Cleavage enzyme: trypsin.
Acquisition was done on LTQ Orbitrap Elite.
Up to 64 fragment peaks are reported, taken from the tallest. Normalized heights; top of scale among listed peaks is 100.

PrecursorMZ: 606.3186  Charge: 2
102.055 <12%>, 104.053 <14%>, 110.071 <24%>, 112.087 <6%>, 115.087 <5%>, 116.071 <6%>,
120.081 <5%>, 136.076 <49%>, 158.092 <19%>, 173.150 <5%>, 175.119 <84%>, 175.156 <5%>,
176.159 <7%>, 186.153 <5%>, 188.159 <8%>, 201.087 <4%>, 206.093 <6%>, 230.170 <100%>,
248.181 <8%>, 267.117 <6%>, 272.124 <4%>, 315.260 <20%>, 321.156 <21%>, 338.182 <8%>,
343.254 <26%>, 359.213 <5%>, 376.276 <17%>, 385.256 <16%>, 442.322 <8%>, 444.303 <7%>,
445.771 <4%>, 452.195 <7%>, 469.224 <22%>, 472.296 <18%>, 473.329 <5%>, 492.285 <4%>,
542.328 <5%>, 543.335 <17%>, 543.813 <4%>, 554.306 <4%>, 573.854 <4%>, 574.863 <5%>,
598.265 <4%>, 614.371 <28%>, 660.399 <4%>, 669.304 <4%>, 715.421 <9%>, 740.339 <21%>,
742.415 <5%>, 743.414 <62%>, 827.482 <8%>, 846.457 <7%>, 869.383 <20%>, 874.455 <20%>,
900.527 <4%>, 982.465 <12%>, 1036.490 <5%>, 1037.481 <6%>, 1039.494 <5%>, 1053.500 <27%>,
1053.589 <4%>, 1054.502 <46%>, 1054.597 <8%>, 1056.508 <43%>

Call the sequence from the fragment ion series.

Converting the precursor at m/z 606.3186 (2+) to neutral mass gives 1210.623 Da.

y series, C-terminal end first, starting from the mass of water plus a proton (19.018):
y1 175.119: +156.101 = R
y2 338.182: +163.063 = Y
y3 469.224: +131.042 = M
y4 598.265: +129.041 = E
y5 669.304: +71.039 = A
y6 740.339: +71.035 = A
y7 869.383: +129.044 = E
Step from the last y ion to MH+: 342.25 = L/I with the terminal +229.16

The b series is read from the N-terminus and starts from a proton (1.007):
b1 343.254: +342.247 = L/I with the terminal +229.16
b2 472.296: +129.042 = E
b3 543.335: +71.039 = A
b4 614.371: +71.036 = A
b5 743.414: +129.043 = E
b6 874.455: +131.041 = M
Subtracting water and the last b ion from MH+: 319.16 = possibly R + Y

(+229.16)-LEAAEMYR, calculated mass 1210.622 Da, is the peptide that was matched. Note that the steps do not separate L from I.

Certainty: very high
Annotation:
mz,ion
175.119,y(1)
338.182,y(2)
469.224,y(3)
598.265,y(4)
669.304,y(5)
740.339,y(6)
869.383,y(7)
343.254,b(1)
472.296,b(2)
543.335,b(3)
614.371,b(4)
743.414,b(5)
874.455,b(6)
158.092,y(1)-17
321.156,y(2)-17
452.195,y(3)-17
315.260,a(1)
444.303,a(2)
715.421,a(5)
846.457,a(6)
201.087,int EA
272.124,int EAA
102.055,immonium E
104.053,immonium M
112.087,immonium R-17
136.076,immonium Y
230.170,cleaved tag